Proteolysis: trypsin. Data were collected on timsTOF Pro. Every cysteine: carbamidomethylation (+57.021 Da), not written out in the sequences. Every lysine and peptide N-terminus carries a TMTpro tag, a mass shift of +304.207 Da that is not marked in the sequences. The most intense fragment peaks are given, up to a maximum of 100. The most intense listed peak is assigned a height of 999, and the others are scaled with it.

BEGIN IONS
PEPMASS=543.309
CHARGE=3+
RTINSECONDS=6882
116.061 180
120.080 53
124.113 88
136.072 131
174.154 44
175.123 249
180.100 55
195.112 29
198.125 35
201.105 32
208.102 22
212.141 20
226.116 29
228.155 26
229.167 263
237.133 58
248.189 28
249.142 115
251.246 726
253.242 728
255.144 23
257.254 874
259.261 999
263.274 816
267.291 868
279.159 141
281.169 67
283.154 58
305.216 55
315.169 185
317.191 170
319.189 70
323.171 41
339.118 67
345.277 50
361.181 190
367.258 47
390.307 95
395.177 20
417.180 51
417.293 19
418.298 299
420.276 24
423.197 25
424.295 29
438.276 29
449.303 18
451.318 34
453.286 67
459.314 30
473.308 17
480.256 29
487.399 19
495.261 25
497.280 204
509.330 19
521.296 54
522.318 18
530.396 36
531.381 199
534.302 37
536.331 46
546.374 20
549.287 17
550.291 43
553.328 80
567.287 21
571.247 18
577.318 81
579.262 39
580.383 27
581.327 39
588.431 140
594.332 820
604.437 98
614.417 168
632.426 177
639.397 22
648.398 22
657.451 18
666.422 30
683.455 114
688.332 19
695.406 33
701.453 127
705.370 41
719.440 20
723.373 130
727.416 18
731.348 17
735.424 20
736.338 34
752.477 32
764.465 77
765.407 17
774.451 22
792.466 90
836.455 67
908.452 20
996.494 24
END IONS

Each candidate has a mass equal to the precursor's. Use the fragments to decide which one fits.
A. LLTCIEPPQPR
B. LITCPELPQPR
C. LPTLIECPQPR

Answer: A, LLTCIEPPQPR. Per candidate, the matched b and y ions number 10 for A, 8 for B and 3 for C.

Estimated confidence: 0.99
Peak assignments: y4^2+ at 249.14; y2-NH3 at 255.14; internal PPQ at 323.17; a1 at 390.31; b1 at 418.30; y4-NH3 at 480.26; y4 at 497.28; b2 at 531.38; y5 at 594.33; a3 at 604.44; b3-H2O at 614.42; b3 at 632.43; y6-H2O at 705.37; y6 at 723.37; a4 at 764.47; b4-H2O at 774.45; b4 at 792.47; y7 at 836.46; y8 at 996.49